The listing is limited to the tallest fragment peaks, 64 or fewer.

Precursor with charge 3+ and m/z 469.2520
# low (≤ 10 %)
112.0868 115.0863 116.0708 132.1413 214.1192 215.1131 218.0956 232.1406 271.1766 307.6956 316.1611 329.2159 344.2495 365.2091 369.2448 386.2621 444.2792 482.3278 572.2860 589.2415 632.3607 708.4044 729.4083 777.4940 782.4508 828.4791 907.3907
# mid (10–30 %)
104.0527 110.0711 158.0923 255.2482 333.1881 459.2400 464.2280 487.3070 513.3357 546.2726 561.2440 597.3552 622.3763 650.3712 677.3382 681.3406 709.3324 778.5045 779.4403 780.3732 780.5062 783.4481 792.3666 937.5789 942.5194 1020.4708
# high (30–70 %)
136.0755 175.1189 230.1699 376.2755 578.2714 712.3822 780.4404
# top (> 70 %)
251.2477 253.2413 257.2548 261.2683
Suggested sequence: (tmt)-RIDDVNMTGR, 99%
PTMs: a TMT 6/10/11-plex tag on the N-terminus; Monoisotopic mass: 1404.7346 Da; Mass error: -0.3 ppm; Bond coverage: 9 of 9; Precursor neutral mass: 1404.734 Da; Residues whose order the peaks leave open: none
Labelled peaks: 175.1189 y1 +R, 232.1406 y2 +G, 333.1881 y3 +T, 464.2280 y4 +M, 578.2714 y5 +N, 677.3382 y6 +V, 792.3666 y7 +D, 907.3907 y8 +D, 1020.4708 y9 +I, 307.6956 b3^2+ +(tmt)-RID, 729.4083 b4 +D, 365.2091 b4^2+, 828.4791 b5 +V, 942.5194 b6 +N, 158.0923 y1-17, 215.1131 y2-17, 316.1611 y3-17, 561.2440 y5-17, 482.3278 b2-17, 597.3552 b3-17, 712.3822 b4-17, 104.0527 immonium M, 112.0868 immonium R-17, 230.1699 cleaved tag

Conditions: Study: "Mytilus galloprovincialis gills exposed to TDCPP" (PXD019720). Source species: Mytilus galloprovincialis. Sample details: run type: fraction series; material: gills; mixed conditions: control, solvent control (acetone) and TDCPP 10 µg/L at 7 and 28 days; extract: high pH reversed-phase peptide fraction; fraction: fraction 4. Digestion: trypsin. Recorded on LTQ Orbitrap Elite.